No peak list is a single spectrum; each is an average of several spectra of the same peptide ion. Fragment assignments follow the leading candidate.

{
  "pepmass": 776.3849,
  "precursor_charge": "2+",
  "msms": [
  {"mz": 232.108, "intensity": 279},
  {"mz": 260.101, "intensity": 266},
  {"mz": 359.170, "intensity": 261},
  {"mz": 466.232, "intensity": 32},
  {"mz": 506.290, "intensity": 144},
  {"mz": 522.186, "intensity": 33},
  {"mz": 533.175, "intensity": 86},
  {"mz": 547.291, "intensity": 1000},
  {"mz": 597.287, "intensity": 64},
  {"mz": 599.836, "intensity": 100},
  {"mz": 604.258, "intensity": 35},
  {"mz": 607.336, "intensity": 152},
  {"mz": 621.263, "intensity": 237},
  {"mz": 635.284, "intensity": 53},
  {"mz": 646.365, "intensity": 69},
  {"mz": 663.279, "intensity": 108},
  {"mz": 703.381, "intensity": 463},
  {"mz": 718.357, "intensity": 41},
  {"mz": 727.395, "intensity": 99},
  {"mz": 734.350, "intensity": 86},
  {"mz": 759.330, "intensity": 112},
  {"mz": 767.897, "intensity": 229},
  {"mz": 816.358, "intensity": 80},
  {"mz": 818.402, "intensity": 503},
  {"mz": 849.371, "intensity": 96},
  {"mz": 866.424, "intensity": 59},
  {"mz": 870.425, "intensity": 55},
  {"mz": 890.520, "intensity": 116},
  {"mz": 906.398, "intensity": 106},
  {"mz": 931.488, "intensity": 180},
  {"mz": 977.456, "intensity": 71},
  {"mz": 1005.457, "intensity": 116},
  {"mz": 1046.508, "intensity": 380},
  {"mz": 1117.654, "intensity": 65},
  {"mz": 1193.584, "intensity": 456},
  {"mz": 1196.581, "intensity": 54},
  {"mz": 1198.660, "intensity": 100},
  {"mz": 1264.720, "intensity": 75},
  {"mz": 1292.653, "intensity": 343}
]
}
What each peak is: 547.291 (y4), 646.365 (y5 +V), 703.381 (y6 +G), 818.402 (y7 +D), 931.488 (y8 +L), 1046.508 (y9 +D), 1193.584 (y10 +F), 597.287 (y10 2+), 1292.653 (y11 +V), 260.101 (b2 +C(+57.02)V), 359.170 (b3 +V), 621.263 (b5 +FD), 734.350 (b6 +L), 849.371 (b7 +D), 906.398 (b8 +G), 1005.457 (b9 +V), 232.108 (a2), 977.456 (a9)
Top hit: C(+57.02)VVFDLDGVPQFR (high, 99%)
Elemental formula: C70H106N18O20S; Cleavages seen: 8 of 12; Order not fixed by the main ion series: C1-V2, P10-R13

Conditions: Species sampled: Zea mays. The method of fragmentation was CID.